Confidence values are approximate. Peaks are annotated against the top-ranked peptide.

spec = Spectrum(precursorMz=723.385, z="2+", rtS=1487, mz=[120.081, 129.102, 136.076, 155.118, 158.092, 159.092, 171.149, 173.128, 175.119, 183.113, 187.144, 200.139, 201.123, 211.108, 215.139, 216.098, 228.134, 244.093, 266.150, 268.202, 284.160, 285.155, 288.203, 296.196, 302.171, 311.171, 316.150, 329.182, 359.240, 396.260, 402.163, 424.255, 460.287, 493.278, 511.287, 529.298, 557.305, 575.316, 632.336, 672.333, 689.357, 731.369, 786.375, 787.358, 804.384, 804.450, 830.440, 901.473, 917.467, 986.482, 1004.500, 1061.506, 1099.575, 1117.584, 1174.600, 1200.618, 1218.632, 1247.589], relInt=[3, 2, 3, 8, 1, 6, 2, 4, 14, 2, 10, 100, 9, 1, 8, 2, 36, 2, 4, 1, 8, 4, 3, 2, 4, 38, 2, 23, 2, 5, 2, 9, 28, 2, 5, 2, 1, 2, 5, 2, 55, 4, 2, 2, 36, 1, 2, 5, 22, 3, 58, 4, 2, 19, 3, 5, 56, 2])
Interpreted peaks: y1 175.119; y2 288.203; y3 359.240; y4 460.287; y5 575.316; y6 632.336; y7 689.357; y8 804.384; y9 917.467; y10 1004.500; y11 1117.584; y12 1218.632; b2 228.134; b3 329.182; b5 529.298; b10 986.482; y1-NH3 158.092; y5-H2O 557.305; y7-NH3 672.333; y8-H2O 786.375; y8-NH3 787.358; y11-H2O 1099.575; y12-H2O 1200.618; b3-H2O 311.171; b4-H2O 424.255; b5-H2O 511.287; a2 200.139; internal VT-CO 173.128; internal VT-H2O 183.113; internal TL-CO 187.144; internal VT 201.123; internal TL 215.139; internal TLS-H2O 284.160; internal TLS 302.171; internal SLD 316.150
Candidates: {"[Carbamidomethyl]-AVTLSLDGGDTAIR": "fair, 65%"}
Observed mass: 1444.755 Da

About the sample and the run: This sample is of Homo sapiens origin. Digestion was done with trypsin. Acquired on Q Exactive HF.